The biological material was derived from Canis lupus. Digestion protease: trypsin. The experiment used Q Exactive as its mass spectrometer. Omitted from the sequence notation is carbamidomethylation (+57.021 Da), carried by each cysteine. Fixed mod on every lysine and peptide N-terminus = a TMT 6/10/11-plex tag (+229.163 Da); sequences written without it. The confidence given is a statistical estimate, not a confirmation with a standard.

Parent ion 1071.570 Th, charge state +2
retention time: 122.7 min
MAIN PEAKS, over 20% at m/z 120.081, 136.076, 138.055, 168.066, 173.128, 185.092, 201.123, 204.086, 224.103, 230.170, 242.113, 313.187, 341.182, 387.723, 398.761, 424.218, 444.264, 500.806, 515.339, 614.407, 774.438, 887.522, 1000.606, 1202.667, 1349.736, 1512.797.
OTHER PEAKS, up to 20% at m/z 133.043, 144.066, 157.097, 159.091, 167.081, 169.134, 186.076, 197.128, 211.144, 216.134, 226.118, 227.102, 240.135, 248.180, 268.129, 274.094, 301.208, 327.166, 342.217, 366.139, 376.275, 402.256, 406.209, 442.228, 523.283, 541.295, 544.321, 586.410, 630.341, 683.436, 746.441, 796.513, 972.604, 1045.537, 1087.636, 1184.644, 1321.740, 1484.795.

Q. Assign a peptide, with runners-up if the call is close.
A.
* ATLVCLISDFYPSGVTVA - 99%

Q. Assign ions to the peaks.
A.
* 887.522 = b6
* 1202.667 = b9
* 774.438 = b5
* 120.081 = F immonium
* 614.407 = b4
* 136.076 = Y immonium
* 1000.606 = b7
* 242.113 = int. PSG
* 1349.736 = b10
* 341.182 = int. PSGV
* 1512.797 = b11
* 515.339 = b3
* 173.128 = int. IS-CO
* 224.103 = int. PSG-H2O
* 185.092 = int. PS
* 201.123 = int. IS
* 230.170 = intact tag
* 157.097 = int. GV
* 630.341 = y7
* 442.228 = int. PSGVT
* 402.256 = b2
* 1484.795 = a11
* 301.208 = b1
* 1087.636 = b8
* 1321.740 = a10
* 133.043 = C(cam) immonium
* 167.081 = int. PS-H2O
* 541.295 = int. PSGVTV
* 746.441 = a5
* 1184.644 = b9-H2O
* 586.410 = a4

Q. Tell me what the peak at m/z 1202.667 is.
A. The identity of the m/z 1202.667 peak is b9: the first 9 residues (ATLVCLISD), charge 1+.

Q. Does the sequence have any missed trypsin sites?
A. No, none.

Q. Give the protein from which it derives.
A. Ig-like domain-containing protein (A0A8C0SZ77), residues 24 to 41 (other genes whose proteins hold it: 15).

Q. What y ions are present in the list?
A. y7.